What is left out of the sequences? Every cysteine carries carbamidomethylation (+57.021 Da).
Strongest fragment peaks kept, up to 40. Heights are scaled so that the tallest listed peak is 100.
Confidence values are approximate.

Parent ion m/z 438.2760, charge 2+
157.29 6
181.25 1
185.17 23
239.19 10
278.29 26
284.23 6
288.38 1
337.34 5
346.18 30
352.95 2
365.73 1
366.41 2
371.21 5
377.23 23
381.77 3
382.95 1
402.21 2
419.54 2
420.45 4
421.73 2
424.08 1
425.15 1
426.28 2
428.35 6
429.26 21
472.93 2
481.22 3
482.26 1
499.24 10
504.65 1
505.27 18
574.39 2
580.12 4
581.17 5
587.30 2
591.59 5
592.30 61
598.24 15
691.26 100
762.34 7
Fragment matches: y2 at 278.29, y3 at 377.23, y4 at 505.27, y5 at 592.30, y6 at 691.26, y6++ at 346.18, y7 at 762.34, y7++ at 381.77, b2 at 185.17, b3 at 284.23, b4 at 371.21, b5 at 499.24, b6 at 598.24, y5-H2O at 574.39, b5-H2O at 481.22, b6-NH3 at 581.17, a2 at 157.29, precursor-H2O++ at 429.26
First choice: LAVSQVPR(+6)
Confidence: confident
Formula: C32[13C]6H68N12O11
Precursor error: +4.9 ppm
Intensity explained: 86%
Backbone bonds with an ion: 6 of 7
Protein match: Transketolase (Tkt, P40142)
Precursor neutral mass: 874.537 Da
Order not fixed by the main ion series: P7-R8

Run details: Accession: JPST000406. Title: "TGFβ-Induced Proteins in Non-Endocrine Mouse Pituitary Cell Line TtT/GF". Organism of origin: Mus musculus. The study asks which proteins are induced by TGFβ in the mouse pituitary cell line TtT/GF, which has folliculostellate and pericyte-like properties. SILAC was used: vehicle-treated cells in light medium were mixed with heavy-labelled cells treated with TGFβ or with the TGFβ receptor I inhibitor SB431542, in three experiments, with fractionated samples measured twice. Conditions of this sample: strain: TtT/GF; material: cultured cells; silac mix: vehicle (light) and SB431542 TGFβ receptor I inhibitor (heavy); fraction: fraction 24. Proteins were proteolysed with trypsin. Instrument: LTQ Orbitrap. MS2 resolution: low (0.5 m/z tolerance).